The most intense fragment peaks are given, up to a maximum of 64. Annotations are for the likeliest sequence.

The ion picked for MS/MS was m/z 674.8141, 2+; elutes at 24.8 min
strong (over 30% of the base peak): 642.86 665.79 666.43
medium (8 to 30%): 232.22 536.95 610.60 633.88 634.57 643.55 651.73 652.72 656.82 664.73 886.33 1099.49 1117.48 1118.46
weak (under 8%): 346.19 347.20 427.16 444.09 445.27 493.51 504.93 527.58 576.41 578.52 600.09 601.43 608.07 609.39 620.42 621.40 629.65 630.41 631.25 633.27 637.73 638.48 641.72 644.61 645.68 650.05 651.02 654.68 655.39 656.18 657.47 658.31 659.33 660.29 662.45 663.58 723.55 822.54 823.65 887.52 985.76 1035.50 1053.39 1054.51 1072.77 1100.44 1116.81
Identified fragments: 232.22 y(2); 347.20 y(3); 576.41 y(5); 723.55 y(6); 886.33 y(7); 536.95 y(9)++; 610.60 y(10)++; 1117.48 b(9); 346.19 b(3)-H2O; 1099.49 b(9)-H2O; 665.79 precursor-H2O++; 887.52 y(7) isotope; 1118.46 b(9) isotope
Suggested sequence: EFSVYM[+15.9949]TKDGR - 0.99
Modified residues: oxidation on M6; Chemical formula: C58H89N15O20S; Monoisotopic mass: 1347.6129 Da; Bonds covered: 7 of 10; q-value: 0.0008; Source protein: Aspartate aminotransferase, mitochondrial (Got2, P05202); Precursor neutral mass: 1347.614 Da; Residues the ladder does not order: S3-V4, T7-K8, G10-R11

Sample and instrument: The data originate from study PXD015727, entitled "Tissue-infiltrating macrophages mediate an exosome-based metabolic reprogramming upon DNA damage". Source species: Mus musculus. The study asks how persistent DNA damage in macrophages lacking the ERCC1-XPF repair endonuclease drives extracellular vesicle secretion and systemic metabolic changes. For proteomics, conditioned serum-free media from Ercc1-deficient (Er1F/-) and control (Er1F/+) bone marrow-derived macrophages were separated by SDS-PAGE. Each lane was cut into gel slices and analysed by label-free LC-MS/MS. Sample details: run type: fraction series; material: bone marrow-derived macrophage conditioned medium; medium: serum-free medium; time: 24 hours culture; extract: SDS-PAGE gel slices, in-gel trypsin digest. The proteins were cleaved with trypsin. Instrument used: LTQ Orbitrap. Low-resolution MS/MS; allow 0.5 m/z on fragment masses.